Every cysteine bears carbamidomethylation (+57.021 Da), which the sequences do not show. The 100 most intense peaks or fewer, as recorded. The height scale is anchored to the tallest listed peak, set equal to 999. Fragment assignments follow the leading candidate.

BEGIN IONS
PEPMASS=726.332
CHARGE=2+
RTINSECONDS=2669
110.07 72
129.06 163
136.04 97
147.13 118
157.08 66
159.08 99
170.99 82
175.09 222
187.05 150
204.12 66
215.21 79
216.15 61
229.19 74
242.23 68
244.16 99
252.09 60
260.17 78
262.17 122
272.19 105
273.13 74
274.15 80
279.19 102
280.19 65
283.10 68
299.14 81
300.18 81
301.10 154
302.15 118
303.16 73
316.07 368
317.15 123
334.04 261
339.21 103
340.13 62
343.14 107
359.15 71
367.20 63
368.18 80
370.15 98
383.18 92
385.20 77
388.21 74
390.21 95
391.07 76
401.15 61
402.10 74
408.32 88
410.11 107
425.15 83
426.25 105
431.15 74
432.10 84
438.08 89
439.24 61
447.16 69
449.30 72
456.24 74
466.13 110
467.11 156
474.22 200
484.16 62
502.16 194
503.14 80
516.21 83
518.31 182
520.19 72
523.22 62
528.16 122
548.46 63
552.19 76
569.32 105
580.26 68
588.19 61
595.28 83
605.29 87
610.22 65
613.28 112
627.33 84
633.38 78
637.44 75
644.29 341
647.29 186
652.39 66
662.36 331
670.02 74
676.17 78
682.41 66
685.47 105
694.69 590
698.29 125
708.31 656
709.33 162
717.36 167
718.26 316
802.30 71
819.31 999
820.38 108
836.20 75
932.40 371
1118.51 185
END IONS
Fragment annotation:
ion	m/z
y1	175.09
y2	262.17
y3	390.21
y4	518.31
y5	647.29
y6	718.26
y7	819.31
y8	932.40
y9	1118.51
b2	187.05
b3	334.04
b4	520.19
y1-H2O	157.08
y7-NH3	802.30
b3-H2O	316.07
b4-H2O	502.16
a5	605.29
precursor-H2O++	717.36
b4-H2O 13C	503.14
y7 13C	820.38
Possible identities:
* EGM(+15.99)WLTAEQQSR 99%
Calculated mass: 1450.6511 Da
Explained intensity: 33%
Backbone bonds with an ion: 10 of 11
Residues whose order the peaks leave open: E1-G2

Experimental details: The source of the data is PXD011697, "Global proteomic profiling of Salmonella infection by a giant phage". Derived from Salmonella phage SPN3US. Conditions of this sample: material: cells; medium: M9CA medium with glucose. The protein sample was treated with trypsin for digestion. Mass spectrometer used: Orbitrap Fusion Lumos. The fragment scans are low resolution (about ±0.5 m/z).